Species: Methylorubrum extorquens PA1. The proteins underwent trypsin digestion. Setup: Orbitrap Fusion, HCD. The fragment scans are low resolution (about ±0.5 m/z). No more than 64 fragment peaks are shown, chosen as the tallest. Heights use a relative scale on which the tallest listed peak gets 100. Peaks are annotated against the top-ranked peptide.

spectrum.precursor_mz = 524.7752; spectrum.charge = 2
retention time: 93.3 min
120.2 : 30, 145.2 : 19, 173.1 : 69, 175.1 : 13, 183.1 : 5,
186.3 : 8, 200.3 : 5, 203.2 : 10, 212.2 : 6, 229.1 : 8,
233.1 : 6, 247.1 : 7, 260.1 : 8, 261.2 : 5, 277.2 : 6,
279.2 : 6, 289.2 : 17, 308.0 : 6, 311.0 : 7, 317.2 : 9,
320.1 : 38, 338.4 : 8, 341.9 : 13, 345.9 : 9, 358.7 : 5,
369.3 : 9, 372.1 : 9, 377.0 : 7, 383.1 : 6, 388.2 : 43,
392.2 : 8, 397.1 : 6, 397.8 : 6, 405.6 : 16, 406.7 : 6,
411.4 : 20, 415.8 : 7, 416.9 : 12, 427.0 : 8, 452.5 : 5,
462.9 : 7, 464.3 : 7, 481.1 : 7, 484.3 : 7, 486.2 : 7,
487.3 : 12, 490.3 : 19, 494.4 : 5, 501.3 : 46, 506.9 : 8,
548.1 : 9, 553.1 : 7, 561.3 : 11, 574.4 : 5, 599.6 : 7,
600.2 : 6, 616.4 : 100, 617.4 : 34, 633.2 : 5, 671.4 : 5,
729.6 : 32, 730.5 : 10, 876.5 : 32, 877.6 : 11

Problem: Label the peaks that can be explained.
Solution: 175.1 is y1 +R, 501.3 is y5, 729.6 is y7 +DL, 876.5 is y8 +F, 173.1 is b2 +GD, 320.1 is b3 +F, 484.3 is y5-NH3, 487.3 is y9-H2O++, 145.2 is a2, 120.2 is imm F, 730.5 is y7 M+1, 877.6 is y8 M+1

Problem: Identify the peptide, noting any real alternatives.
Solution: GDFDLVAVGR [90%]; alternatively GDFLDVAVGR [5%]
The order of two neighbouring residues is in doubt.